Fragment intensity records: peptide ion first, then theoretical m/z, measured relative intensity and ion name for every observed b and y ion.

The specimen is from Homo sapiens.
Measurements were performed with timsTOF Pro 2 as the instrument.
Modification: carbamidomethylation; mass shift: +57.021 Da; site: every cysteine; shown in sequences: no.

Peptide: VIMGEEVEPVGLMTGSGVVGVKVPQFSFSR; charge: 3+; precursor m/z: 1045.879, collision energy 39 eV
1) 213.160[378] "b2+"
2) 344.200[281] "b3+"
3) 401.222[107] "b4+"
4) 496.251[136] "y4+"
5) 530.264[466] "b5+"
6) 626.346[223] "y11++"
7) 643.320[708] "y5+"
8) 659.307[330] "b6+"
9) 758.375[582] "b7+"
10) 868.431[97] "y7+"
11) 887.418[689] "b8+"
12) 998.538[640] "y19++"
13) 1027.049[107] "y20++"
14) 1083.539[107] "b10+"
15) 1095.595[301] "y9+"
16) 1125.109[999] "y22++"
17) 1189.630[708] "y23++"
18) 1239.165[611] "y24++"
19) 1303.686[204] "y25++"
20) 1368.207[204] "y26++"
21) 1384.685[291] "b13+"
22) 1396.718[233] "y27++"
23) 1462.238[485] "y28++"

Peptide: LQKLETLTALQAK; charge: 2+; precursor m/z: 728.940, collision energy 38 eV
1) 242.150[353] "b2+"
2) 346.208[645] "y3+"
3) 370.245[722] "b3+"
4) 459.293[569] "y4+"
5) 483.329[999] "b4+"
6) 530.330[353] "y5+"
7) 631.377[753] "y6+"
8) 713.419[154] "b6+"
9) 744.461[384] "y7+"
10) 845.509[338] "y8+"
11) 974.552[876] "y9+"
12) 998.588[307] "b9+"
13) 1087.636[922] "y10+"
14) 1215.731[446] "y11+"
15) 1239.731[461] "b11+"

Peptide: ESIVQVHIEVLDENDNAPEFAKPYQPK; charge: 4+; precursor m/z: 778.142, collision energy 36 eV
1) 244.166[158] "y2+"
2) 330.166[329] "b3+"
3) 372.224[605] "y3+"
4) 416.240[683] "y7++"
5) 429.234[329] "b4+"
6) 489.774[368] "y8++"
7) 518.277[907] "b9++"
8) 554.295[920] "y9++"
9) 557.293[263] "b5+"
10) 602.822[999] "y10++"
11) 632.340[749] "y5+"
12) 638.340[421] "y11++"
13) 695.362[539] "y12++"
14) 752.875[605] "y13++"
15) 760.435[315] "y6+"
16) 809.897[276] "y14++"
17) 831.472[131] "y7+"
18) 874.418[131] "y15++"
19) 931.931[973] "y16++"
20) 978.541[289] "y8+"
21) 988.473[145] "y17++"
22) 1035.547[315] "b9+"
23) 1038.008[315] "y18++"
24) 1107.583[355] "y9+"
25) 1159.071[670] "y20++"
26) 1204.636[631] "y10+"
27) 1227.600[237] "y21++"
28) 1275.673[342] "y11+"
29) 1389.716[171] "y12+"

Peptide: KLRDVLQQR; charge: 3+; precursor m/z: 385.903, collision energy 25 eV
1) 303.178[627] "y2+"
2) 306.695[227] "b5++"
3) 398.287[572] "b3+"
4) 431.236[527] "y3+"
5) 513.314[409] "b4+"
6) 514.304[999] "y8++"
7) 544.320[390] "y4+"
8) 612.383[409] "b5+"
9) 643.389[91] "y5+"
10) 758.416[182] "y6+"

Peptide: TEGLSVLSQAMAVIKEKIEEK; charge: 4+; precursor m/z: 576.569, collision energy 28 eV
1) 231.098[295] "b2+"
2) 288.119[999] "b3+"
3) 401.203[563] "b4+"
4) 518.282[141] "y4+"
5) 558.337[487] "y9++"
6) 646.377[141] "y5+"
7) 659.376[295] "y11++"
8) 694.895[960] "y12++"
9) 758.924[346] "y13++"
10) 787.420[768] "b8+"
11) 802.440[333] "y14++"
12) 1016.599[640] "y8+"
13) 1317.745[256] "y11+"
14) 1388.782[128] "y12+"

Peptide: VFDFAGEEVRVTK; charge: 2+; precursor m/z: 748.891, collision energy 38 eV
1) 247.144[342] "b2+"
2) 347.229[245] "y3+"
3) 362.171[447] "b3+"
4) 503.330[517] "y4+"
5) 509.239[105] "b4+"
6) 580.277[219] "b5+"
7) 602.398[815] "y5+"
8) 637.298[350] "b6+"
9) 731.441[412] "y6+"
10) 860.484[272] "y7+"
11) 895.383[88] "b8+"
12) 917.505[105] "y8+"
13) 988.542[999] "y9+"
14) 994.452[96] "b9+"
15) 1135.611[517] "y10+"
16) 1150.553[96] "b10+"
17) 1249.621[105] "b11+"
18) 1250.638[219] "y11+"
19) 1350.669[377] "b12+"
20) 1397.706[315] "y12+"

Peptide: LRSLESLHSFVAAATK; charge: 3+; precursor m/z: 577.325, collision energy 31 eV
1) 270.192[104] "b2+"
2) 319.198[269] "y3+"
3) 390.235[87] "y4+"
4) 461.272[321] "y5+"
5) 466.253[443] "y9++"
6) 468.767[469] "b8++"
7) 470.309[269] "b4+"
8) 512.283[999] "b9++"
9) 560.340[530] "y6+"
10) 585.817[443] "b10++"
11) 599.351[426] "b5+"
12) 635.351[599] "b11++"
13) 670.870[200] "b12++"
14) 686.383[408] "b6+"
15) 687.375[408] "y13++"
16) 706.388[235] "b13++"
17) 707.409[513] "y7+"
18) 794.441[348] "y8+"
19) 799.467[851] "b7+"
20) 931.500[96] "y9+"
21) 936.526[443] "b8+"

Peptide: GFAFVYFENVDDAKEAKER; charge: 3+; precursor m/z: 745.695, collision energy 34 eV
1) 205.097[191] "b2+"
2) 276.134[288] "b3+"
3) 304.162[80] "y2+"
4) 416.238[191] "y7++"
5) 423.203[399] "b4+"
6) 432.257[35] "y3+"
7) 473.751[187] "y8++"
8) 503.294[219] "y4+"
9) 522.271[361] "b5+"
10) 531.265[212] "y9++"
11) 580.799[149] "y10++"
12) 632.336[80] "y5+"
13) 637.820[323] "y11++"
14) 685.334[83] "b6+"
15) 702.342[319] "y12++"
16) 760.431[80] "y6+"
17) 775.876[375] "y13++"
18) 831.468[160] "y7+"
19) 832.403[170] "b7+"
20) 857.408[999] "y14++"
21) 906.942[451] "y15++"
22) 946.495[173] "y8+"
23) 980.476[264] "y16++"
24) 1015.995[583] "y17++"
25) 1061.522[180] "y9+"
26) 1160.591[73] "y10+"
27) 1274.634[69] "y11+"
28) 1403.676[153] "y12+"
29) 1550.745[166] "y13+"

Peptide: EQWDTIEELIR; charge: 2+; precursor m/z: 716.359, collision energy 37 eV
1) 258.108[450] "b2+"
2) 288.203[719] "y2+"
3) 401.287[410] "y3+"
4) 530.330[430] "y4+"
5) 659.372[819] "y5+"
6) 772.456[689] "y6+"
7) 773.346[100] "b6+"
8) 873.504[979] "y7+"
9) 988.531[999] "y8+"
10) 1174.610[929] "y9+"

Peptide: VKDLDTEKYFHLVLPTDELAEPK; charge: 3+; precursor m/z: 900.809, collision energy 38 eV
1) 571.309[252] "b5+"
2) 688.846[241] "b11++"
3) 745.388[143] "b12++"
4) 851.464[362] "b14++"
5) 902.447[472] "y8+"
6) 999.499[527] "y9+"
7) 1008.028[121] "b17++"
8) 1112.583[121] "y10+"
9) 1211.652[110] "y11+"
10) 1229.131[384] "b21++"
11) 1237.129[110] "y21++"
12) 1239.626[494] "b10+"
13) 1301.176[999] "y22++"

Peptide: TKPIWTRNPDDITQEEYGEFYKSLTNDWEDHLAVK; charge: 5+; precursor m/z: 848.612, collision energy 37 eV
1) 317.218[999] "y3+"
2) 499.259[135] "y8++"
3) 567.361[554] "y5+"
4) 682.388[135] "y6+"
5) 719.378[675] "b12++"
6) 811.431[405] "y7+"
7) 997.510[351] "y8+"
8) 1137.537[135] "b19++"
9) 1209.637[391] "b10+"
10) 1211.072[135] "b20++"
11) 1226.580[135] "y10+"

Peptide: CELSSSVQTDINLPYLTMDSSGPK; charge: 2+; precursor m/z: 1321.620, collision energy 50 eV
1) 301.187[999] "y3+"
2) 388.219[826] "y4+"
3) 403.165[941] "b3+"
4) 475.251[807] "y5+"
5) 490.197[845] "b4+"
6) 577.229[192] "b5+"
7) 590.278[211] "y6+"
8) 763.329[480] "b7+"
9) 822.366[788] "y8+"
10) 891.388[442] "b8+"
11) 1107.462[672] "b10+"
12) 1195.566[941] "y11+"
13) 1220.546[519] "b11+"
14) 1308.650[692] "y12+"
15) 1334.589[480] "b12+"
16) 1422.693[903] "y13+"
17) 1447.673[634] "b13+"

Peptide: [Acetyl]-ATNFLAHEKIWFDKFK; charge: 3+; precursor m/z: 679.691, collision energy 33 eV
1) 294.181[141] "y2+"
2) 329.146[999] "b3+"
3) 422.276[247] "y3+"
4) 435.729[999] "y6++"
5) 476.214[482] "b4+"
6) 537.303[282] "y4+"
7) 584.311[317] "b10++"
8) 589.298[470] "b5+"
9) 620.840[881] "y9++"
10) 660.335[235] "b6+"
11) 684.372[423] "y5+"
12) 689.369[529] "y10++"
13) 724.888[247] "y11++"
14) 781.430[294] "y12++"
15) 854.964[787] "y13++"
16) 870.451[705] "y6+"
17) 911.986[635] "y14++"
18) 945.981[141] "b15++"
19) 962.509[540] "y15++"
20) 983.535[129] "y7+"
21) 1111.630[259] "y8+"
22) 1240.672[599] "y9+"
23) 1448.769[282] "y11+"